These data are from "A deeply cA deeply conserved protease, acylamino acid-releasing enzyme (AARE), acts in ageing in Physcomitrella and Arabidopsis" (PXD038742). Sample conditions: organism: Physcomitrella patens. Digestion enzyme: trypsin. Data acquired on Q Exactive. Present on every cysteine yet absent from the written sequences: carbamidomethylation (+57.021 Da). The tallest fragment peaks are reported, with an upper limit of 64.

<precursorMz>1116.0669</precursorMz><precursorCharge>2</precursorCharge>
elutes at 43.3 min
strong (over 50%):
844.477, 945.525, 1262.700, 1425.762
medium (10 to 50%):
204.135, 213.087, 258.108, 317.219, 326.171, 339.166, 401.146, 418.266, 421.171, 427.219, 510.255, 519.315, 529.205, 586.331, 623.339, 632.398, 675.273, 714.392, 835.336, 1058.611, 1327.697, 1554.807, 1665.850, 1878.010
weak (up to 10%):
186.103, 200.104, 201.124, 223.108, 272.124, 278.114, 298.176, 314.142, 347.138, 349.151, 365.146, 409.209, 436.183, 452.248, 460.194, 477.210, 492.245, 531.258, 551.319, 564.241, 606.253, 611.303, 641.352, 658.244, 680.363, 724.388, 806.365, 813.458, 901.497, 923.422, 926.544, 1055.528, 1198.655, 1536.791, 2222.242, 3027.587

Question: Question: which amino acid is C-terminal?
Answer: That is lysine (K).

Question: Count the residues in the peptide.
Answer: The peptide is 21 residues long.

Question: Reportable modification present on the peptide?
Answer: No.

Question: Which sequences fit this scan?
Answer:
  ISYGGAQEYFGITPDITTLGK (99%)

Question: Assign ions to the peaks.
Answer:
200.104	internal-AQ
201.124	b2
204.135	y2
213.087	internal-PD
258.108	internal-QE
278.114	internal-YGG
317.219	y3
326.171	internal-PDI
349.151	internal-YGGA
365.146	internal-SYGG
418.266	y4
421.171	internal-QEY
427.219	internal-ITPD
519.315	y5
531.258	b6-H2O
623.339	y12-NH3++
632.398	y6
641.352	internal-PDITTL
806.365	b8
844.477	y8
945.525	y9
1058.611	y10
1262.700	y12
1425.762	y13
1536.791	y14-H2O
1554.807	y14
1665.850	y15-NH3

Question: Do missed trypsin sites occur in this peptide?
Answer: It has none.

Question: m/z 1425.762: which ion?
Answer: It is y13 at m/z 1425.762: the last 13 residues (YFGITPDITTLGK), charge 1+.

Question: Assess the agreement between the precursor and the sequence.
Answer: Calculation gives m/z 1116.0652, hence an error of +1.6 ppm.

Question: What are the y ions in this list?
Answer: y2, y3, y4, y5, y6, y8, y9, y10, y12, y13 and y14.